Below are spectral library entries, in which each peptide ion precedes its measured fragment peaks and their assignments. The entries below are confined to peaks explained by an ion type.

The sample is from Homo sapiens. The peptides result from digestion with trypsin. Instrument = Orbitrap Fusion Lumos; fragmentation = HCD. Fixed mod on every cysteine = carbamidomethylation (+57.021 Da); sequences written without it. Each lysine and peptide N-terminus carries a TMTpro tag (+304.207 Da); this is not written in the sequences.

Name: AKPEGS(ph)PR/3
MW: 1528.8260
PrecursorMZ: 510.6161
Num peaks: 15
158.0925 4 y1-NH3
175.1190 34 y1
254.1614 4 y2-H2O
255.1453 11 y2-NH3
272.1720 100 y2
305.2147 10 cleaved tag
348.2568 4 a1
376.2519 9 b1
398.2150 20 y4-H3PO4
404.7808 20 b2++
477.9573 50 precursor-H3PO4+++
517.8284 13 b4++
546.3395 6 b5++
580.8499 21 b6-H3PO4++
624.3103 13 y6-H3PO4
Confidence: almost certain